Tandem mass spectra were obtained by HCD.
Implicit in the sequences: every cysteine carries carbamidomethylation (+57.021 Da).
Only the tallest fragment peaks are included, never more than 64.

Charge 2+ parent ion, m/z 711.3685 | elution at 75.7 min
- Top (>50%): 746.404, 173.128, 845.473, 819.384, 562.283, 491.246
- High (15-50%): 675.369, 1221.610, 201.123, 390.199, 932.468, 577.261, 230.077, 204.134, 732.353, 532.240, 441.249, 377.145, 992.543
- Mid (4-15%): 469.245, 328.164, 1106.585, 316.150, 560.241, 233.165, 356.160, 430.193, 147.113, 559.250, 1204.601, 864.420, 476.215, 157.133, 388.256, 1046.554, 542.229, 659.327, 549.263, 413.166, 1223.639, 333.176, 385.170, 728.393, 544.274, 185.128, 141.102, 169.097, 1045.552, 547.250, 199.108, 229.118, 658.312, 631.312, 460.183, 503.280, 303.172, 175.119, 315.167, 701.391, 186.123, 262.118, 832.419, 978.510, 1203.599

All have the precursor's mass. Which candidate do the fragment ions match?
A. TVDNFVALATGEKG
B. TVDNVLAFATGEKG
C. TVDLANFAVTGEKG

Candidate A. Totals of matched b and y ions: 15 for A, 11 for B and 9 for C.

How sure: near certain, 99%
Labelled peaks:
204.134 → y2 +KG
333.176 → y3 +E
390.199 → y4 +G
491.246 → y5 +T
562.283 → y6 +A
675.369 → y7 +L
746.404 → y8 +A
845.473 → y9 +V
992.543 → y10 +F
1106.585 → y11 +N
1221.610 → y12 +D
201.123 → b2 +TV
316.150 → b3 +D
430.193 → b4 +N
577.261 → b5 +F
186.123 → y2-H2O
315.167 → y3-H2O
544.274 → y6-H2O
728.393 → y8-H2O
1203.599 → y12-H2O
413.166 → b4-NH3
559.250 → b5-H2O
560.241 → b5-NH3
173.128 → a2
549.263 → a5
157.133 → internal-AL-CO
185.128 → internal-AL
230.077 → internal-DN
262.118 → internal-NF
377.145 → internal-DNF
476.215 → internal-VDNF
Probably mixed in: EPFLLSGGDDGALK, 2+, precursor 709.86. Ions: y1 147.113, y4 388.256, y5 503.280, y8 732.353, y9 819.384, y10 932.468, y11 1045.552